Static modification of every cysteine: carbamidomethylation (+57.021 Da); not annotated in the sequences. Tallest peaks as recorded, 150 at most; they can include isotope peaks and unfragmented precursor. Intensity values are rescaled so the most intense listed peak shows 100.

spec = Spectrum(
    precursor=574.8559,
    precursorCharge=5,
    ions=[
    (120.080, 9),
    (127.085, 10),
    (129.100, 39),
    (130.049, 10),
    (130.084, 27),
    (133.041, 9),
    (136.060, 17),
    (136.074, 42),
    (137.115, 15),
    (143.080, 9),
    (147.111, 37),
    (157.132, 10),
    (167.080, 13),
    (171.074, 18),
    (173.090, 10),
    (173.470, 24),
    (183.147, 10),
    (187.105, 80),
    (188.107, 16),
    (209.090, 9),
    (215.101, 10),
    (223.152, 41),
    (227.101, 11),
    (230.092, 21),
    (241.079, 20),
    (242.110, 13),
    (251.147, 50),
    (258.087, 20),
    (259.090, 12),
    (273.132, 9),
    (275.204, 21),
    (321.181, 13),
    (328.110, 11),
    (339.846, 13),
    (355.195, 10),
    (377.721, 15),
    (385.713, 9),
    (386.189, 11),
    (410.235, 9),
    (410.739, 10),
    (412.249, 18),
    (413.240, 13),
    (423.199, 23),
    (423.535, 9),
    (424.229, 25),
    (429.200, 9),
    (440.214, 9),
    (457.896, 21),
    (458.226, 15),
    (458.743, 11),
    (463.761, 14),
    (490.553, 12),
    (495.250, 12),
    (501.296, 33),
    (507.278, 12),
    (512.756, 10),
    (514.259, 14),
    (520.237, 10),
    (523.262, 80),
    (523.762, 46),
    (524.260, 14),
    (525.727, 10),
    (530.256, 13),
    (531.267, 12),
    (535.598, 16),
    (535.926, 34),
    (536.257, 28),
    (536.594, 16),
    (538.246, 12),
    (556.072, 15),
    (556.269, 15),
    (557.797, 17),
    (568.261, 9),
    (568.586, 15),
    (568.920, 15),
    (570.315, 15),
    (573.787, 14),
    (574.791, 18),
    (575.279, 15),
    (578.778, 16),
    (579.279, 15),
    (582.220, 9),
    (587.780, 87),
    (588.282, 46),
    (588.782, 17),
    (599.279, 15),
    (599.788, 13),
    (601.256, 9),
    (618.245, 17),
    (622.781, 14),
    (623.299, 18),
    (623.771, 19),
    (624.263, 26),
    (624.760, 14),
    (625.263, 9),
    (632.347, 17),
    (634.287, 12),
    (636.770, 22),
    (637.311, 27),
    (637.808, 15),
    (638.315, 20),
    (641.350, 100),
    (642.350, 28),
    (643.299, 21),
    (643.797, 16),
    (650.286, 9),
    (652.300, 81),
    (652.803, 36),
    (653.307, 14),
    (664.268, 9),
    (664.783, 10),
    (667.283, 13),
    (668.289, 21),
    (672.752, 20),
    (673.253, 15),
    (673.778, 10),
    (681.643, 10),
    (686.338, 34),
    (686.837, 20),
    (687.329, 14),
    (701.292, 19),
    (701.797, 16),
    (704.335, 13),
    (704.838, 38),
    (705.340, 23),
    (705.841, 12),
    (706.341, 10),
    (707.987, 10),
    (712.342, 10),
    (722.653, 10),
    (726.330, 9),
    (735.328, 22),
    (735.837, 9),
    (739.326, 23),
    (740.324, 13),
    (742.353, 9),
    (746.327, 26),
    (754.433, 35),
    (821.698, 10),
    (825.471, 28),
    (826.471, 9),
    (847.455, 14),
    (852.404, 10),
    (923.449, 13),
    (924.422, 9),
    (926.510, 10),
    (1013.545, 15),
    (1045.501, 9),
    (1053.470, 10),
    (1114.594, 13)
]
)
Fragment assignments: 147.111 y1 | 275.204 y2 | 501.296 y4 | 668.289 y5 | 739.326 y6 | 852.404 y7 | 923.449 y8 | 512.756 y9^2 | 556.269 y10^2 | 735.328 y13^2 | 490.553 y13^3 | 251.147 b2 | 127.085 b3^3 | 637.311 b5 | 847.455 b7 | 424.229 b7^2 | 636.770 b10^2 | 701.292 b11^2 | 129.100 y1-18 | 130.084 y1-17 | 570.315 y5-98 | 650.286 y5-18 | 641.350 y6-98 | 321.181 y6-98^2 | 754.433 y7-98 | 377.721 y7-98^2 | 825.471 y8-98 | 413.240 y8-98^2 | 926.510 y9-98 | 463.761 y9-98^2 | 1013.545 y10-98 | 507.278 y10-98^2 | 1114.594 y11-98 | 557.797 y11-98^2 | 686.338 y13-98^2 | 726.330 y13-18^2 | 458.743 b8-98^2 | 1045.501 b9-98 | 523.262 b9-98^2 | 587.780 b10-98^2 | 652.300 b11-98^2 | 223.152 a2 | 173.090 internal TA | 209.090 internal EP-18 | 227.101 internal EP | 230.092 internal PC-28 | 241.079 internal EE-18 | 258.087 internal PC | 259.090 internal EE | 355.195 internal PEK | 618.245 internal PCTSTA | 133.041 imm(C(cam)) | 523.762 b9-98^2 iso1 | 524.260 b9-98^2 iso2 | 588.282 b10-98^2 iso1 | 588.782 b10-98^2 iso2 | 638.315 b5 iso1 | 642.350 y6-98 iso1 | 652.803 b11-98^2 iso1 | 653.307 b11-98^2 iso2 | 686.837 y13-98^2 iso1 | 687.329 y13-98^2 iso2 | 701.797 b11^2 iso1 | 735.837 y13^2 iso1 | 740.324 y6 iso1 | 826.471 y8-98 iso1
What it could be:
1. HIKEEPLS(+79.97)EEEPCTSTAIAS(+79.97)PEKK 99%
Modifications: phosphorylation on S8 and phosphorylation on S20 | Chemical formula: C115H190N30O49P2S | Error: -2.2 ppm | Explained intensity: 55% | Source protein: Nucleolar protein 58 (NOP58, Q9Y2X3) | Protein positions: 495-518 | Protein's organism: Homo sapiens | Order taken from the database: H1-I2, P6-L7, S8-E10, P12-T14, P21-E22

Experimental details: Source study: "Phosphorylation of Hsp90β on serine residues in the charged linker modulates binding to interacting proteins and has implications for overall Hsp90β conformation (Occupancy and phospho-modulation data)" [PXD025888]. Sample organism: Homo sapiens. Which instrument? Orbitrap Fusion.